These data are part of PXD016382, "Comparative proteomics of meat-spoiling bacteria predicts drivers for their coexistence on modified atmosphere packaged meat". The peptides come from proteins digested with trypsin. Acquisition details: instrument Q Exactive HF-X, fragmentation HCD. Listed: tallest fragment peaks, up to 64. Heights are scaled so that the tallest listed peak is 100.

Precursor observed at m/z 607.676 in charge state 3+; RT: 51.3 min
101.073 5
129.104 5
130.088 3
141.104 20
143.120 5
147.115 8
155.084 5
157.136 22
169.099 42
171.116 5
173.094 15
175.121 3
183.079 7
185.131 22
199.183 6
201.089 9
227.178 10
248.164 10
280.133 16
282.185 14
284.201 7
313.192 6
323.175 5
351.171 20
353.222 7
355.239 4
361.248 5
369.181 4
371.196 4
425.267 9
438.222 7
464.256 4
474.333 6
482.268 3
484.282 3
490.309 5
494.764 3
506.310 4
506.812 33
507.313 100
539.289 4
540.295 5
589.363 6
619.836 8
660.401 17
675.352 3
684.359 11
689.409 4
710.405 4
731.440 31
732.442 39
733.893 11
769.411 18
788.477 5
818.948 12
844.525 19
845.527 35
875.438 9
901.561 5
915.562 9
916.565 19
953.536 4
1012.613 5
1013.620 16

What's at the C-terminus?
Arginine, i.e. R.

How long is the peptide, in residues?
The peptide has 17 residues.

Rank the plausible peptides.
ALVAVEGDIDKAVDHLR
Confidence: very strong, 99%

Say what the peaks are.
[(157.136, "a2"), (175.121, "y1"), (185.131, "b2"), (284.201, "b3"), (355.239, "b4"), (425.267, "y3"), (540.295, "y4"), (619.836, "y11(2+)"), (675.352, "y12-H2O(2+)"), (684.359, "y12(2+)"), (710.405, "y6"), (733.893, "y13(2+)"), (769.411, "y14(2+)"), (818.948, "y15(2+)"), (953.536, "y8")]
Likely co-fragmented peptide: EAPALAADILTK (2+, m/z 606.85): y1 147.115, b2 201.089, y2 248.164, y3 361.248, b4 369.181, y4 474.333, b5 482.268, y5 589.363, y6 660.401, y7 731.440, y8 844.525, y9 915.562, y10 1012.613